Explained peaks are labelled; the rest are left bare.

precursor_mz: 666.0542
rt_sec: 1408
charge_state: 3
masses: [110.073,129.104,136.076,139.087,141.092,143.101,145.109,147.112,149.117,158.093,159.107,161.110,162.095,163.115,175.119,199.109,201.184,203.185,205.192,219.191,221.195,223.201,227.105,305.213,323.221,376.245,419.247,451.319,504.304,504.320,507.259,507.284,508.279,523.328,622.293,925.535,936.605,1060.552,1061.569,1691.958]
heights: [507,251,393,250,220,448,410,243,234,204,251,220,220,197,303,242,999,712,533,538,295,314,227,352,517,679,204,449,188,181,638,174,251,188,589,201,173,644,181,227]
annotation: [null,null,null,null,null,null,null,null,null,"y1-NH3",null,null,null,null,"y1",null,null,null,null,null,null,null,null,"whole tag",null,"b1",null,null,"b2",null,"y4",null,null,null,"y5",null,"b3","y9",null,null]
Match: (itraq8)-AQK(itraq8)PLLDDGQFR - 0.99
Modified residues: an iTRAQ 8-plex tag on the N-terminus and an iTRAQ 8-plex tag on K3 | Mass error: +2.2 ppm | Share of listed intensity explained: 27% | Species: Felis catus

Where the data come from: The biological material was derived from Felis catus. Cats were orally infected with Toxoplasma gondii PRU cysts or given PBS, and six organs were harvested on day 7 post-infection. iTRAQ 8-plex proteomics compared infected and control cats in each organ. Sample conditions: time: 7 days post-infection. Enzymatic digestion was performed using trypsin. Source instrument: TripleTOF 5600.